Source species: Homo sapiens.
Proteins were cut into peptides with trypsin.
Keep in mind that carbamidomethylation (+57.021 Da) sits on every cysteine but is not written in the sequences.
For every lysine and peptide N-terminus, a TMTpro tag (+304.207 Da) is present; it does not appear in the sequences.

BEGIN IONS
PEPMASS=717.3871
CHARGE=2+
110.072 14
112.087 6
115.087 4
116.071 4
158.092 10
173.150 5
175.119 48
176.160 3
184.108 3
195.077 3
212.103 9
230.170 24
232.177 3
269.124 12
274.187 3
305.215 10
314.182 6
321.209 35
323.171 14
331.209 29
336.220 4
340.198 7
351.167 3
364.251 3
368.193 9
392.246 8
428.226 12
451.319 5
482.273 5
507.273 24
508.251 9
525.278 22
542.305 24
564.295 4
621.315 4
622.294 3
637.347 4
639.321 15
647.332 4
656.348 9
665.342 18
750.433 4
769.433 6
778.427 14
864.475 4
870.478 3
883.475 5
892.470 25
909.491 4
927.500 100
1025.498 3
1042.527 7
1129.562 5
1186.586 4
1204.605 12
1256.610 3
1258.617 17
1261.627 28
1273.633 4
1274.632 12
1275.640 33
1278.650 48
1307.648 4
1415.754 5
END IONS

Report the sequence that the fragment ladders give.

A neutral mass of 1432.760 Da follows from the precursor at m/z 717.3871 with charge 2+.

From a start of water plus a proton (19.018), the y ions read from the C-terminal end:
y1 175.119: +156.101 = R
y2 274.187: +99.068 = V
y3 331.209: +57.022 = G
y5 542.305: +211.096 = perhaps N + P (order unknown)
y6 656.348: +114.043 = N
y7 769.433: +113.085 = L/I
y8 870.478: +101.045 = T
y9 927.500: +57.022 = G
y10 1042.527: +115.027 = D
Last y ion to whole peptide (MH+): 391.24 = S with the terminal +304.21

b ladder, read from the N-terminal end, beginning with a proton (1.007):
b1 392.246: +391.239 = S with the terminal +304.21
b2 507.273: +115.027 = D
b3 564.295: +57.022 = G
b4 665.342: +101.047 = T
b5 778.427: +113.085 = L/I
b6 892.470: +114.043 = N

The steps fix SDGTLN[gap 211.096]GVR, where a mass stands for residues that they leave open. L = Leu or Ile.

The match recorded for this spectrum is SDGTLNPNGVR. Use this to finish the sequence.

PN accounts for the 211.096 gap (calc. 211.096).
Whole peptide: calculated 1432.759 Da, measured 1432.760.

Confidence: 0.99
Ion assignments: 175.119 = y1; 274.187 = y2; 331.209 = y3; 542.305 = y5; 656.348 = y6; 769.433 = y7; 870.478 = y8; 927.500 = y9; 1042.527 = y10; 392.246 = b1; 507.273 = b2; 564.295 = b3; 665.342 = b4; 778.427 = b5; 892.470 = b6; 158.092 = y1-NH3; 314.182 = y3-NH3; 428.226 = y4-NH3; 525.278 = y5-NH3; 639.321 = y6-NH3; 909.491 = y9-H2O; 1025.498 = y10-NH3; 647.332 = b4-H2O; 364.251 = a1; 637.347 = a4; 750.433 = a5; 864.475 = a6; 184.108 = NP-CO internal; 212.103 = NP internal; 269.124 = PNG internal; 368.193 = PNGV internal; 112.087 = R-NH3 immonium; 305.215 = whole tag